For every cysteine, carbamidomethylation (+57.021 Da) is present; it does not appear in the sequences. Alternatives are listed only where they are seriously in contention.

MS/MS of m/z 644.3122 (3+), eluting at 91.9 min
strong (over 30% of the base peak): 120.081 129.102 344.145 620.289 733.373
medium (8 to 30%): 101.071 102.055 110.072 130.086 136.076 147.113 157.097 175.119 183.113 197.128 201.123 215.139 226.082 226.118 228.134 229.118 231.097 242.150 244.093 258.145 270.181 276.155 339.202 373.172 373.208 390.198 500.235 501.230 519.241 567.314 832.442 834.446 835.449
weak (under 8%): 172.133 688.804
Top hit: GVLDDLQDNEVLTENEK [0.99]
Formula: C80H131N21O34
Calculated mass: 1929.9167 Da
Precursor error: -1.0 ppm
Share of listed intensity explained: 77%
From protein: Caspase recruitment domain-containing protein 8 (CARD8, Q9Y2G2)
Protein positions: 470-486
Neutral mass: 1929.915 Da
Fragment matches: Q immonium 101.071, E immonium 102.055, a2 129.102, y1-NH3 130.086, y1 147.113, b2 157.097, internal LT-H2O 197.128, internal LD-CO 201.123, internal LT 215.139, internal LD 229.118, internal TE 231.097, internal LQ 242.150, internal QD 244.093, y2-H2O 258.145, b3 270.181, y2 276.155, internal LDD 344.145, y3-NH3 373.172, y3 390.198, b5 500.235, y4-H2O 501.230, y4 519.241, y5 620.289, y6 733.373, y7 832.442

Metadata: The origin of the sample is Homo sapiens. The sample: material: T lymphocyte nuclei; extract: TiO2 phosphopeptide enrichment; silac mix: resting vs IL-2 stimulated 5 min. Proteins were subjected to digestion with trypsin. Tandem mass spectra were obtained by HCD.